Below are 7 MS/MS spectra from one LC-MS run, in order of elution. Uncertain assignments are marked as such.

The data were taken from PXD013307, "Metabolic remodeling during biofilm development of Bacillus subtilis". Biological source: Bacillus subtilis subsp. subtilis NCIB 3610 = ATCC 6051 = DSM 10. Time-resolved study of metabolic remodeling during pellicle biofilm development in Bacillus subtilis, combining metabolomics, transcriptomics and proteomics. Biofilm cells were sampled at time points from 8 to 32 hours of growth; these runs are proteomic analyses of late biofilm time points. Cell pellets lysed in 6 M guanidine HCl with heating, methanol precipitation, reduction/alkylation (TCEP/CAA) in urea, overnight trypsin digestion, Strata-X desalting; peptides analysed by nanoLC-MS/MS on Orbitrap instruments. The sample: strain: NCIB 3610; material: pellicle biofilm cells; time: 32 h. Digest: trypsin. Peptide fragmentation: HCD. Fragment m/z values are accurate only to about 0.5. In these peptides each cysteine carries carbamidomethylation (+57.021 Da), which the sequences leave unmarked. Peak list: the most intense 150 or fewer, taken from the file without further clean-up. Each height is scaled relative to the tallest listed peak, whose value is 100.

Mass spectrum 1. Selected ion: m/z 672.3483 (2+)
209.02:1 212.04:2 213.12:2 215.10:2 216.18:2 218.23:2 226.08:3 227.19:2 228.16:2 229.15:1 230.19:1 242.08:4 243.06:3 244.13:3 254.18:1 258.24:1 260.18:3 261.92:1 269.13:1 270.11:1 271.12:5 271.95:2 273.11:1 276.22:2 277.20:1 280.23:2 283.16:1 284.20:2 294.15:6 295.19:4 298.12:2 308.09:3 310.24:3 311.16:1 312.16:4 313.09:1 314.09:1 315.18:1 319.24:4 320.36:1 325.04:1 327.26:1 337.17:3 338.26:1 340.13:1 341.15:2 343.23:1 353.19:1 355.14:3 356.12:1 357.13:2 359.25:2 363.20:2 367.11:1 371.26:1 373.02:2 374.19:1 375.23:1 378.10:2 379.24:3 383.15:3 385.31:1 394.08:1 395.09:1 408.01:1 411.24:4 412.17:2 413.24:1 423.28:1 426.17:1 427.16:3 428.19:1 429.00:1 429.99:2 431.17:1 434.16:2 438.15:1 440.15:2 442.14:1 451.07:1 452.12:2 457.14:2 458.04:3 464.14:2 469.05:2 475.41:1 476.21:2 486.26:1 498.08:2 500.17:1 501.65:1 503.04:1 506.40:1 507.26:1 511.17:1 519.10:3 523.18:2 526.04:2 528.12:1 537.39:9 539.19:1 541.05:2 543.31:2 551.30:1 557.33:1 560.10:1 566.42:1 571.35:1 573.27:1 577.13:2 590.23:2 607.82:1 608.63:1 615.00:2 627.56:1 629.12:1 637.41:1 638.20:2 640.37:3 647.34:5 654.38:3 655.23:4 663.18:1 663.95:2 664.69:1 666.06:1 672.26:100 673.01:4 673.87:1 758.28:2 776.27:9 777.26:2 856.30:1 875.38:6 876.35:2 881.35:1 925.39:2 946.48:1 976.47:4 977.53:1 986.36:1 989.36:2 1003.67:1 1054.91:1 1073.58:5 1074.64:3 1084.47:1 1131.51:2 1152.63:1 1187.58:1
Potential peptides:
  KPEPEM(ox)LQDLK (more likely than not, 80%)
  something else (less likely, 20%)
Precursor neutral mass: 1342.682 Da
Fragment assignments: b2-NH3 at 209.02, b2 at 226.08, y2-H2O at 242.08, y2 at 260.18, b3-H2O at 337.17, b3 at 355.14, b3 isotope at 356.12, y3 at 375.23, b4-H2O at 434.16, b4 at 452.12, y8 at 989.36, b9 at 1084.47

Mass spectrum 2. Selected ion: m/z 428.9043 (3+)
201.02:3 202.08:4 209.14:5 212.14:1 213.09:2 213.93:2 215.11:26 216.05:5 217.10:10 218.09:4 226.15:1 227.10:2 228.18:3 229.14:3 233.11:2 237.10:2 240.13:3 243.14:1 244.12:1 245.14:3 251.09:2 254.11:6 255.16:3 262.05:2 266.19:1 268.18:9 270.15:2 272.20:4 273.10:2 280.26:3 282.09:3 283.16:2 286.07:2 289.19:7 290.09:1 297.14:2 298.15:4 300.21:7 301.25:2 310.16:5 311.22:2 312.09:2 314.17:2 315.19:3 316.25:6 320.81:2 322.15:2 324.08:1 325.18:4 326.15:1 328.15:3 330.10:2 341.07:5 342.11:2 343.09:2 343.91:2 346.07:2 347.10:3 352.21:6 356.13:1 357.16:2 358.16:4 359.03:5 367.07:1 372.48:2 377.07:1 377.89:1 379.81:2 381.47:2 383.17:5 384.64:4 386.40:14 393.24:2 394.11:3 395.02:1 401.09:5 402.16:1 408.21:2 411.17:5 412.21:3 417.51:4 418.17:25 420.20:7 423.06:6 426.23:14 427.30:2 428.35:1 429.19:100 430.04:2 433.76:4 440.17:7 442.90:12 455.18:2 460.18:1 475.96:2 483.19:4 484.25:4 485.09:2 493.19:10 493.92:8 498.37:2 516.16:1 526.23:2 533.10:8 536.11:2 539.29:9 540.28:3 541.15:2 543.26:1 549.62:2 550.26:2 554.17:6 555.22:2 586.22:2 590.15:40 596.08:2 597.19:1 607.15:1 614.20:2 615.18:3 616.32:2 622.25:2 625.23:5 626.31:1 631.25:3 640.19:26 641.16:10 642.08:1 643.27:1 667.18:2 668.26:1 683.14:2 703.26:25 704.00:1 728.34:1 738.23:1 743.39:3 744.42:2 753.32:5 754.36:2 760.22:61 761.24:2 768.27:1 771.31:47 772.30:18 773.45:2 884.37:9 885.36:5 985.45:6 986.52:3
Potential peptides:
  DAITLMTLHAAK (almost certain, 99%)
Modifications: none
Calculated mass: 1283.6908 Da
Precursor neutral mass: 1283.691 Da
Fragment assignments: y3 at 289.19, b3 at 300.21, y7++ at 386.40, b4 at 401.09, b4 isotope at 402.16, precursor-H2O+++ at 423.06, y4 at 426.23, y4 isotope at 427.30, y8++ at 442.90, y9++ at 493.19, y5 at 539.29, y5 isotope at 540.28, y6 at 640.19, y6 isotope at 641.16, y7 at 771.31, y7 isotope at 772.30, y8 at 884.37, y8 isotope at 885.36, y9 at 985.45, y9 isotope at 986.52

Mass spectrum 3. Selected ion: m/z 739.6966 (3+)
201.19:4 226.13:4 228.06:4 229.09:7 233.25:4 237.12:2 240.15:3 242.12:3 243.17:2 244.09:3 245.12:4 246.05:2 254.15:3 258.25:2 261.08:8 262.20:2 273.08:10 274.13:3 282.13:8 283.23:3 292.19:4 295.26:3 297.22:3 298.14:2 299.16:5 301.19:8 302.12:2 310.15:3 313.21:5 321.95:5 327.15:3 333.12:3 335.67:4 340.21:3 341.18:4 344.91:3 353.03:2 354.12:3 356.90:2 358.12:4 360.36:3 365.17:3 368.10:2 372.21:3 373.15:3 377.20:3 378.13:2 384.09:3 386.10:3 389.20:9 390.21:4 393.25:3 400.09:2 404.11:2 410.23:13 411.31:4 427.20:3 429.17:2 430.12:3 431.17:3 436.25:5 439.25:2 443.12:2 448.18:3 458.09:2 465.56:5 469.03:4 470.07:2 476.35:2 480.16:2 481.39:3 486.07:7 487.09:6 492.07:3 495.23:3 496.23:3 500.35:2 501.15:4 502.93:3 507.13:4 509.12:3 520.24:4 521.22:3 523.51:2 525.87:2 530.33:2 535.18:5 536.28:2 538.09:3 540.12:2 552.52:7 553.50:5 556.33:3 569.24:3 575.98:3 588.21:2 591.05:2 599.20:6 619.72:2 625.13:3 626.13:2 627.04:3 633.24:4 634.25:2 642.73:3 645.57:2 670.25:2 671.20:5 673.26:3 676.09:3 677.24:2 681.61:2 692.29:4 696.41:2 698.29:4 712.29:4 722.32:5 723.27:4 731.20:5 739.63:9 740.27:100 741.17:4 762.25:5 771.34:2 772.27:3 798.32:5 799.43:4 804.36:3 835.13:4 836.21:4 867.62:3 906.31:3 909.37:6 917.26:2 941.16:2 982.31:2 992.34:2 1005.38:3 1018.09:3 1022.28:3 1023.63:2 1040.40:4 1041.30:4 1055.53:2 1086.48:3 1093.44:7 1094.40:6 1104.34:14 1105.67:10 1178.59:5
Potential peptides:
  AIPAIQPYQMPTASDM(ox)PQNK (highly likely, 90%)
Modifications: oxidation on M16
Calculated mass: 2216.0606 Da
Precursor neutral mass: 2216.068 Da
Fragment assignments: a3 at 254.15, y2 at 261.08, b3 at 282.13, y3 at 389.20, y4 at 486.07, y10++ at 552.52, y5 at 633.24, y8 at 906.31, y10 at 1104.34

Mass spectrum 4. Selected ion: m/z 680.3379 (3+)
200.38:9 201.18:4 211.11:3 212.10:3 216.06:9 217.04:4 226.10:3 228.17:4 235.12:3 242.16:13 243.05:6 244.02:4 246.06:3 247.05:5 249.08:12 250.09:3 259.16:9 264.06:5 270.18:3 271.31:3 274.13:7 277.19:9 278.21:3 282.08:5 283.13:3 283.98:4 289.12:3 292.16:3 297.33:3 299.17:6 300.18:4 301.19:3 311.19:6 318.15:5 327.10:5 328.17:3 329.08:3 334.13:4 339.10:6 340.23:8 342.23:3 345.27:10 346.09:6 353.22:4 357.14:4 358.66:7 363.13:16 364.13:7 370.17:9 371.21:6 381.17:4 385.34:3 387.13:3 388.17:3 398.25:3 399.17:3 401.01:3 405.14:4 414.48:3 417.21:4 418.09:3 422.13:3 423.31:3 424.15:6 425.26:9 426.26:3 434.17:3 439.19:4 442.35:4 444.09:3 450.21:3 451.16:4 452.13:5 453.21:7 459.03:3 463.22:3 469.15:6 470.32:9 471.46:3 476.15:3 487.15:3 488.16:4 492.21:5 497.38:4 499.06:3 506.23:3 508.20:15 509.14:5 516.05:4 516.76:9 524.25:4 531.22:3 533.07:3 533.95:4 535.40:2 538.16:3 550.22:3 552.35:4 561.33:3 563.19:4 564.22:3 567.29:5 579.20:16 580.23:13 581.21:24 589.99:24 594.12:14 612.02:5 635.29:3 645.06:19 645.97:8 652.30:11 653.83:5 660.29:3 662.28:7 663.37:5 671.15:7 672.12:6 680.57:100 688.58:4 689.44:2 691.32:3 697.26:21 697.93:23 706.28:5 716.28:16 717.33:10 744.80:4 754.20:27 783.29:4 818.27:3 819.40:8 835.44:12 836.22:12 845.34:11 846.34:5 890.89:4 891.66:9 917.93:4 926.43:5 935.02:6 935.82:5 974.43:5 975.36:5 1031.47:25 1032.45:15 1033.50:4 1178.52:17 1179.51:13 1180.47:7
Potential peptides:
  AVAQYLSQFGEEHAYAVR (almost certain, 99%)
Modifications: none
Calculated mass: 2037.9908 Da
Precursor neutral mass: 2037.992 Da
Fragment assignments: b3 at 242.16, y2 at 274.13, y3 at 345.27, b4 at 370.17, y4 at 508.20, y4 isotope at 509.14, y5 at 579.20, y10++ at 589.99, b12++ at 662.28, y12++ at 697.26, y6 at 716.28, y13++ at 754.20, y14++ at 835.44, y7 at 845.34, y7 isotope at 846.34, y16++ at 935.02, y8 at 974.43, y9 at 1031.47, y9 isotope at 1032.45, y10 at 1178.52, y10 isotope at 1179.51

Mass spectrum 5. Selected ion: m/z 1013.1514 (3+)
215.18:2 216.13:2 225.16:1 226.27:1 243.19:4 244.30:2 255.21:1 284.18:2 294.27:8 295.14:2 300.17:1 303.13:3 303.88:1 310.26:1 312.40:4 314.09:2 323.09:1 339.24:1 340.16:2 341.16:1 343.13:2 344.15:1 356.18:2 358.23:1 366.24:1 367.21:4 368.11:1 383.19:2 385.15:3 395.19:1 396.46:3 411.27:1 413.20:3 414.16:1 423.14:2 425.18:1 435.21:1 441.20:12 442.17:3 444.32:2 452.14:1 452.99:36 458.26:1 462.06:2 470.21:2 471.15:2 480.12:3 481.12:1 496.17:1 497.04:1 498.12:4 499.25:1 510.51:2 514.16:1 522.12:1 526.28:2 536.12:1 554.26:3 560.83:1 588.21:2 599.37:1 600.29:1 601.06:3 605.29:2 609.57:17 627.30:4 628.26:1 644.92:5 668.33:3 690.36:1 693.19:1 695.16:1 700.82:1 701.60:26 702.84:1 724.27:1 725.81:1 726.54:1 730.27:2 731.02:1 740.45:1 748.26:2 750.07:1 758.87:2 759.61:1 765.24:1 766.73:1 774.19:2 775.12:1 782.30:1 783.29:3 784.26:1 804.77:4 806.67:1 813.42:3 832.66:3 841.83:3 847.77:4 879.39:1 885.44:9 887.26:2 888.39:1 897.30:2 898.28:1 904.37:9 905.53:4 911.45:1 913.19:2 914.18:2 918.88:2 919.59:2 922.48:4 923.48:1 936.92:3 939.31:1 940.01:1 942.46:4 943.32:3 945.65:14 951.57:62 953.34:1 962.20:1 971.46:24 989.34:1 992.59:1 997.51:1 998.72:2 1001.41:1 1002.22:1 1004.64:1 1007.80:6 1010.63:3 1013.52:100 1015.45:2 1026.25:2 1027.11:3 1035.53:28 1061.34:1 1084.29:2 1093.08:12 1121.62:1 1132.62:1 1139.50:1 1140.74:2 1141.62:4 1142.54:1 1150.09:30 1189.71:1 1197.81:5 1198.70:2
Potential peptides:
  GEPTLELNDKGGYFDLAPTDLGENCRR (almost certain, 99%)
Modifications: only the fixed ones
Calculated mass: 3036.4247 Da
Precursor neutral mass: 3036.432 Da
Fragment assignments: b3 at 284.18, b4 at 385.15, y7++ at 452.99, b5 at 498.12, b5 isotope at 499.25, y4 at 605.29, b6 at 627.30, b6 isotope at 628.26, y11++ at 644.92, y12++ at 701.60, y23+++ at 885.44, y7 at 904.37, y7 isotope at 905.53, y25+++ or b9-H2O at 951.57

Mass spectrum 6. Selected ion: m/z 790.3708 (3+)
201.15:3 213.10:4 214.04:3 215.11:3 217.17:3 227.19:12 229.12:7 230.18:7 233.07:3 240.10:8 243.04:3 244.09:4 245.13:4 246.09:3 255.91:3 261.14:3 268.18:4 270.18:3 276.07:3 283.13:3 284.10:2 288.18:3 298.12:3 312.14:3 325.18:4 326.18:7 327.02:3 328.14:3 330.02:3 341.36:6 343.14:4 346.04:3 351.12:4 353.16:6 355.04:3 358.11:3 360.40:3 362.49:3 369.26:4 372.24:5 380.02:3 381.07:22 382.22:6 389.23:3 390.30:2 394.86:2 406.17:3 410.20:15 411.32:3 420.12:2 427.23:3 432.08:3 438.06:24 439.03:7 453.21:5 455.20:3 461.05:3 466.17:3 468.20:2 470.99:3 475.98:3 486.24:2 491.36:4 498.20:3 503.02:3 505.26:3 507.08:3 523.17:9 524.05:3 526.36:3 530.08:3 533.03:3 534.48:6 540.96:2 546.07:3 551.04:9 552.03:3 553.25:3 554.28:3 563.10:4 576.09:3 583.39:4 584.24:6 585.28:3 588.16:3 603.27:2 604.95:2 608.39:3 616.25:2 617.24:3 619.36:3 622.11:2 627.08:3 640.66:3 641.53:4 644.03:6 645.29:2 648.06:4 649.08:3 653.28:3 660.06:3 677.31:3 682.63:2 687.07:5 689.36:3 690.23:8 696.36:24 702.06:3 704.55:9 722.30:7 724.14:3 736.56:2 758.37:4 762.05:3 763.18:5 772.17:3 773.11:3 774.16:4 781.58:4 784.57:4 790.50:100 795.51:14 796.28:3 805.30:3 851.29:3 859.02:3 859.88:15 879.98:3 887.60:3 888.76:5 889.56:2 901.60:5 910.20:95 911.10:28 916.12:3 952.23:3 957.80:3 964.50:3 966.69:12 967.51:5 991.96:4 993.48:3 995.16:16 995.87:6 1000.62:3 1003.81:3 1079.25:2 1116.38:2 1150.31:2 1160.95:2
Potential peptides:
  (pyro)-QGDPGITQFYLSMEDELMRR (almost certain, 98%)
Modifications: cyclisation to pyroglutamate on the N-terminus
Calculated mass: 2368.0828 Da
Precursor neutral mass: 2368.091 Da
Fragment assignments: b4 at 381.07, b4 isotope at 382.22, y6++ or a5 at 410.20, b5 at 438.06, b5 isotope at 439.03, a6 at 523.17, b6 at 551.04, b6 isotope at 552.03, y17+++ at 696.36, y5 at 704.55, y12++ at 795.51, y13++ at 859.88, y14++ at 910.20, y15++ at 966.69, y16++ at 995.16

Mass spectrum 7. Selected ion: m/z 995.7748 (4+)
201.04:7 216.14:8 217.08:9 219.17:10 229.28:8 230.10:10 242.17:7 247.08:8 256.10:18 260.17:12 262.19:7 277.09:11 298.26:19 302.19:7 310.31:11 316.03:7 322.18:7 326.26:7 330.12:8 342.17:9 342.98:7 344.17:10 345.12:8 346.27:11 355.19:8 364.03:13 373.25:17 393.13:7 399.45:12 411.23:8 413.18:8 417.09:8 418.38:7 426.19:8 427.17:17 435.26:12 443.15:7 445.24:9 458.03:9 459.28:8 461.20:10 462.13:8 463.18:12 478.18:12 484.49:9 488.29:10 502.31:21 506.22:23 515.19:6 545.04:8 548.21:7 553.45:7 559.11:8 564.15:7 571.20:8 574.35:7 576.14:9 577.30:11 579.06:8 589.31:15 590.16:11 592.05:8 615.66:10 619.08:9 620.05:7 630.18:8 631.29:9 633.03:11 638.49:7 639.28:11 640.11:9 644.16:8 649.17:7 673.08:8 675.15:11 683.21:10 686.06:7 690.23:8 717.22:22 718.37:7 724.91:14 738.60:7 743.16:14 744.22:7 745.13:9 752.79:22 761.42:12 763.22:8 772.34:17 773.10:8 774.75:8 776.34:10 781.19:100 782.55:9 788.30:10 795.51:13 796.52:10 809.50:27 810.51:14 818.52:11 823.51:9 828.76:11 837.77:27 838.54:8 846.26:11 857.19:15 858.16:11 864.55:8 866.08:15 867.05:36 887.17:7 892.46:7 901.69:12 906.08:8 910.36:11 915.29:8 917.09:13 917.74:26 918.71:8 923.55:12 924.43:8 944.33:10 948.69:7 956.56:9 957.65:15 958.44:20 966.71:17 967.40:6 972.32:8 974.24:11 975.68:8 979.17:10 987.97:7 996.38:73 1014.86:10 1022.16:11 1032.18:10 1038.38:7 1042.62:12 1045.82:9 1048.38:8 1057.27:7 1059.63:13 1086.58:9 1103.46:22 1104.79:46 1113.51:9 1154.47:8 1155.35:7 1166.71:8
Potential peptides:
  IAASYIAALYHTDLIDLSEFVLPVFNGEAEQSELLK (almost certain, 99%)
Modifications: none
Calculated mass: 3979.0507 Da
Precursor neutral mass: 3979.070 Da
Fragment assignments: y2-H2O at 242.17, b3 at 256.10, y2 at 260.17, y3-H2O at 355.19, y3 at 373.25, y4 at 502.31, b5 at 506.22, y5 at 589.31, b8 at 761.42, y14++ at 781.19, b18++ at 966.71, y10 at 1103.46, b20++ at 1104.79